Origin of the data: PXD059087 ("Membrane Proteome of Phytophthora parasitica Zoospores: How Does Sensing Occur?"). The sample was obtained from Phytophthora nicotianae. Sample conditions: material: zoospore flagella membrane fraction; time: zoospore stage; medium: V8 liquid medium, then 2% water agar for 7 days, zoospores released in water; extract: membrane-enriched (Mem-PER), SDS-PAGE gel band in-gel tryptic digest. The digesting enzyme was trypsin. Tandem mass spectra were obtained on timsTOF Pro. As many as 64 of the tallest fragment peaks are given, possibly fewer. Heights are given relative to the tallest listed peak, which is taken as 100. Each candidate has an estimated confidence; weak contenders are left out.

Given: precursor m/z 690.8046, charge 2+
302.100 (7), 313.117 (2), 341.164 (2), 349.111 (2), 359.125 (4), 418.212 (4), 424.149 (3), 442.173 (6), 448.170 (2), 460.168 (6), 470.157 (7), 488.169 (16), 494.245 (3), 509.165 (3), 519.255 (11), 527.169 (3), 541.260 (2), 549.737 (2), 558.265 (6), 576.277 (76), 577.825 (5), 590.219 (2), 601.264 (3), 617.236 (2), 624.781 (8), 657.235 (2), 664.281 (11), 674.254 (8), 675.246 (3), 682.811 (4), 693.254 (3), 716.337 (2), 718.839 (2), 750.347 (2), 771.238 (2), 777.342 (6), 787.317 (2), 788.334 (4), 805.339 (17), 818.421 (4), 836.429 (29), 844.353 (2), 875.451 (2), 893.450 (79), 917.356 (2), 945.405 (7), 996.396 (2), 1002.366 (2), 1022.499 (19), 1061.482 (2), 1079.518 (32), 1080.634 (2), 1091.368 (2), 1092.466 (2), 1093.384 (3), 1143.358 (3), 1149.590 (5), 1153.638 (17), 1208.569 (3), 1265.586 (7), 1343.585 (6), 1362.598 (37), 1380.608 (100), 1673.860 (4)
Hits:
  N[+0.9840]GEGEGFLGTGADR | 99%
Formula: C56H85N17O24
Monoisotopic mass: 1379.5953 Da
Precursor error: -0.5 ppm
Share of listed intensity explained: 74%
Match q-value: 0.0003
What each peak is:
- b3, 302.10
- b4, 359.13
- y4, 418.21
- a5, 460.17
- b5-H2O, 470.16
- b5, 488.17
- y5, 519.26
- b6-H2O, 527.17
- y6-H2O, 558.27
- y6, 576.28
- y13-NH3(2+), 624.78
- b7-H2O, 674.25
- a8, 777.34
- b8, 805.34
- y8-H2O, 818.42
- y8, 836.43
- b9-H2O, 844.35
- y9-H2O, 875.45
- y9, 893.45
- b10-H2O, 945.41
- y10, 1022.50
- y11, 1079.52
- y12, 1208.57
- y13, 1265.59
- parent, 1380.61